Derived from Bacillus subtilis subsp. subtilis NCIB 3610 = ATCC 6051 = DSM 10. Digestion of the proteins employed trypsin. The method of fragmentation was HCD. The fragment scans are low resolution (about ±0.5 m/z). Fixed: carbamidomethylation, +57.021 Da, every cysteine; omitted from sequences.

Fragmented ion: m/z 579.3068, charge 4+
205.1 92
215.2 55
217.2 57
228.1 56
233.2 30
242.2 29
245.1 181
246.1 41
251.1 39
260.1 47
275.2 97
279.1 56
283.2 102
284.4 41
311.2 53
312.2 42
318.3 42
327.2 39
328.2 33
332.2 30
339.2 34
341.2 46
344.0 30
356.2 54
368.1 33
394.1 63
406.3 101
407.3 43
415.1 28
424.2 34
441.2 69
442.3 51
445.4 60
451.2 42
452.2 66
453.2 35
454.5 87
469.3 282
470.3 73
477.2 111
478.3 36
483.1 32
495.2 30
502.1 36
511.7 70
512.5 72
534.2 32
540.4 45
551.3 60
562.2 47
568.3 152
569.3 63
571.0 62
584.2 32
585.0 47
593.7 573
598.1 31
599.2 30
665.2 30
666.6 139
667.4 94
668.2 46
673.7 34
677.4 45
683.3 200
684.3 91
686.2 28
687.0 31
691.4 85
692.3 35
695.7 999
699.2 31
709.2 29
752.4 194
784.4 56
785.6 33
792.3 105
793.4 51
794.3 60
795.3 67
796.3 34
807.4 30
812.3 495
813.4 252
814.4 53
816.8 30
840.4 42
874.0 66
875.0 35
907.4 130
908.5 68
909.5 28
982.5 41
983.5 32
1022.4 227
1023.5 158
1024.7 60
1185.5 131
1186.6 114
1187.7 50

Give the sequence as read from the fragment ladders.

The precursor m/z of 579.3068 at charge 4+ translates to a neutral mass of 2313.198 Da.

y series, read from the C-terminus, starting from water plus a proton (19.018):
y2 275.2: +256.2 = tentatively K/Q + K/Q
y3 406.3: +131.1 = M
y4 477.2: +70.9 = A
y6 691.4: +214.2 = a gap that may be D + V, or L/I + T (this step gives no order)
y7 792.3: +100.9 = T
y8 907.4: +115.1 = D
y9 1022.4: +115.0 = D
y10 1185.5: +163.1 = Y
From: last y ion; to: whole peptide (MH+); difference: 1128.7 = a stretch that the mass alone does not identify

The b ladder begins at 1.007 (a proton) and is read from the N-terminus:
b2 242.2: +241.2 = a gap that may be K/Q + L/I (this step gives no order)
b3 356.2: +114.0 = N
b4 469.3: +113.1 = L/I
b5 568.3: +99.0 = V
b6 683.3: +115.0 = D
b ion 982.5: +299.2 = a gap that may be L/I + W (this step gives no order)

b 982.5 plus y 1185.5 differs from the neutral mass plus two protons by 147.2 = F

Together the steps give [241.2]NLVD[299.2]FYDDT[214.2]AM[256.2], with each open stretch written as its mass. L is written for L/I.

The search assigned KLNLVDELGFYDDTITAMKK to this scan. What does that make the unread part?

KL weighs 241.179, for the gap of 241.2.
ELG weighs 299.148, for the gap of 299.2.
IT weighs 214.132, for the gap of 214.2.
KK weighs 256.190, for the gap of 256.2.
Its calculated mass is 2313.193 Da, and the precursor gives 2313.198.

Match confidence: secure, 99%
Annotated peaks:
y2 275.2
y3 406.3
y4 477.2
y6 691.4
y7 792.3
y8 907.4
y9 1022.4
y10 1185.5
y10++ 593.7
y11++ 666.6
y12++ 695.7
y13++ 752.4
b2 242.2
b3 356.2
b4 469.3
b5 568.3
b6 683.3
b9 982.5
b4-NH3 452.2
b5-NH3 551.3
b7-H2O 794.3
b7 or b14++ 812.3
b4 isotope 470.3
y4 isotope 478.3
b5 isotope 569.3
b6 isotope 684.3
y6 isotope 692.3
y7 isotope 793.4
b9 isotope 983.5
y9 isotope 1023.5
y10 isotope 1186.6